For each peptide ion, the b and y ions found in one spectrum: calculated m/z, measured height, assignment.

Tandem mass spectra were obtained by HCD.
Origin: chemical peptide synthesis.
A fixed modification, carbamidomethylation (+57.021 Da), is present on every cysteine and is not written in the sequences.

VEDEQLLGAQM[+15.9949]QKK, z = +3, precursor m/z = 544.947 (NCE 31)
147.113 124 y1
229.118 437 b2
275.208 54 y2
344.145 88 b3
375.202 20 y6^2+
403.266 24 y3
403.713 102 y7^2+
460.255 115 y8^2+
516.797 89 y9^2+
550.302 82 y4
580.826 114 y10^2+
601.246 81 b5
645.348 173 y11^2+
678.360 100 y5
702.861 920 y12^2+
714.330 76 b6
749.397 86 y6
767.383 666 y13^2+
806.419 999 y7
919.503 483 y8
1032.587 156 y9

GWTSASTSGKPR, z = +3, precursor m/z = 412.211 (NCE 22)
175.119 3 y1
229.148 1 y4^2+
244.108 223 b2
272.172 21 y2
272.664 6 y5^2+
323.188 9 y6^2+
345.156 17 b3
366.704 43 y7^2+
400.267 3 y3
402.222 93 y8^2+
445.738 249 y9^2+
457.288 21 y4
496.262 999 y10^2+
530.757 1 b11^2+
645.368 28 y6
732.400 35 y7
803.437 24 y8
890.469 4 y9

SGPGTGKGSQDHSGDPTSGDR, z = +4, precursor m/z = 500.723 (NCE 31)
145.061 147 b2
175.119 109 y1
217.603 72 y4^2+
242.114 11 b3
268.127 20 y5^2+
290.146 30 y2
299.135 19 b4
316.654 183 y6^2+
347.167 267 y3
370.504 17 b12^3+
434.199 999 y4
456.864 21 b15^3+
457.204 28 b6
522.897 12 b17^3+
534.236 29 y16^3+
535.247 175 y5
555.252 46 b12^2+
567.919 50 y17^3+
572.237 19 y11^2+
586.926 126 y18^3+
598.768 18 b13^2+
619.277 289 y19^3+
627.279 14 b14^2+
632.300 293 y6
638.284 121 y20^3+
684.792 711 b15^2+
708.293 55 y14^2+
733.319 120 b16^2+
747.327 16 y7
783.843 14 b17^2+
800.851 19 y16^2+
804.348 36 y8
891.380 39 y9

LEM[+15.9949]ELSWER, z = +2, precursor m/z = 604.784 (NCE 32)
175.119 240 y1
243.134 444 b2
289.140 5 y4^2+
304.162 156 y2
390.169 211 b3
483.721 164 y7^2+
490.241 280 y3
519.212 106 b4
548.242 34 y8^2+
577.273 999 y4
632.296 21 b5
690.357 558 y5
719.328 6 b6
819.400 587 y6
966.435 460 y7
1095.478 110 y8

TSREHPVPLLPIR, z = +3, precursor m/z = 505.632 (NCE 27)
175.119 18 y1
306.148 39 b5^2+
345.188 3 b3
354.675 170 b6^2+
354.742 429 y6^2+
385.256 85 y3
404.209 476 b7^2+
452.735 9 b8^2+
452.803 10 y8^2+
474.231 9 b4
498.340 92 y4
509.277 22 b9^2+
565.819 16 b10^2+
611.290 335 b5
611.424 53 y5
708.477 999 y6
807.411 235 b7
807.545 12 y7
904.598 12 y8

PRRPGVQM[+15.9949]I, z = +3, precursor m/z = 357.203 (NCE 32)
132.102 34 y1
205.635 52 b3^2+
254.161 25 b2
282.672 64 b5^2+
332.206 378 b6^2+
396.235 999 b7^2+
410.262 20 b3
469.753 25 b8^2+
663.405 19 b6
791.464 15 b7

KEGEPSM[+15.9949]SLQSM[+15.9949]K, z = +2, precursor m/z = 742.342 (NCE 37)
147.113 517 y1
258.145 440 b2
294.148 544 y2
381.180 940 y3
444.209 999 b4
509.239 404 y4
709.355 302 y6
862.361 244 b8
975.445 271 b9
1040.475 755 y9
1103.504 187 b10

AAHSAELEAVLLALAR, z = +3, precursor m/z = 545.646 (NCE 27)
175.119 56 y1
215.642 1 y4^2+
246.156 122 y2
272.184 38 y5^2+
280.140 16 b3
284.130 2 b6^2+
328.726 75 y6^2+
340.672 27 b7^2+
359.240 281 y3
367.172 14 b4
378.261 18 y7^2+
405.193 158 b8^2+
413.779 2 y8^2+
430.277 925 y4
438.210 18 b5
440.712 485 b9^2+
490.246 375 b10^2+
543.361 999 y5
546.788 198 b11^2+
567.252 99 b6
603.330 56 b12^2+
638.848 19 b13^2+
656.445 673 y6
680.336 108 b7
755.514 122 y7
809.379 199 b8
826.551 83 y8
880.416 538 b9
955.594 10 y9
979.484 331 b10
1092.568 81 b11
1276.690 2 b13

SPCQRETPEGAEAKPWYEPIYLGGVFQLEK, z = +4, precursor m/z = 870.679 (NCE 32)
147.113 105 y1
185.092 58 b2
379.666 15 b6^2+
389.239 140 y3
430.190 82 b7^2+
473.181 14 b4
478.716 21 b8^2+
495.785 34 y9^2+
517.298 102 y4
543.238 86 b9^2+
571.748 43 b10^2+
607.267 88 b11^2+
663.304 36 b17^3+
664.366 215 y5
671.788 76 b12^2+
682.385 62 y12^2+
706.318 112 b18^3+
707.307 84 b13^2+
738.669 160 b19^3+
758.325 48 b6
763.435 42 y6
776.364 37 b20^3+
819.881 46 b15^2+
820.456 212 y7
859.373 233 b7
868.413 19 b22^3+
877.478 999 y8
912.920 18 b16^2+
990.562 296 y9
994.452 68 b17^2+
1058.973 257 b18^2+
1085.468 65 b9
1153.625 267 y10
1164.042 168 b20^2+
1213.527 43 b11
1245.573 55 b21^2+
1266.709 41 y11
1342.569 46 b12
1363.762 47 y12
1413.606 59 b13
1541.701 65 b14

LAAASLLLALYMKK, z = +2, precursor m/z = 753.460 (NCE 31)
147.113 115 y1
185.128 192 b2
256.166 202 b3
275.208 53 y2
327.203 55 b4
406.248 40 y3
414.235 70 b5
527.319 73 b6
569.312 94 y4
640.403 38 b7
661.399 112 y12^2+
682.396 83 y5
696.918 50 y13^2+
753.433 999 y6
866.517 205 y7
979.601 245 y8
1092.685 89 y9
1179.717 212 y10
1250.754 115 y11
1321.791 120 y12
1392.828 38 y13

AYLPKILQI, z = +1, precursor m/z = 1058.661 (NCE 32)
235.108 204 b2
260.160 56 y2
348.192 145 b3
373.245 45 y3
445.245 35 b4
573.340 129 b5
614.424 38 y5
686.424 929 b6
711.476 999 y6
799.508 418 b7
824.560 124 y7
927.566 158 b8

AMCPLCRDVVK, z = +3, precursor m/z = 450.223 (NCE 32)
147.113 534 y1
173.128 13 y3^2+
203.085 162 b2
246.181 204 y2
308.692 8 y5^2+
345.250 106 y3
363.116 57 b3
388.708 36 y6^2+
445.250 87 y7^2+
460.277 15 y4
493.776 999 y8^2+
573.792 742 y9^2+
616.378 31 y5
639.312 90 y10^2+
776.408 146 y6
889.492 122 y7
986.545 170 y8
1146.576 6 y9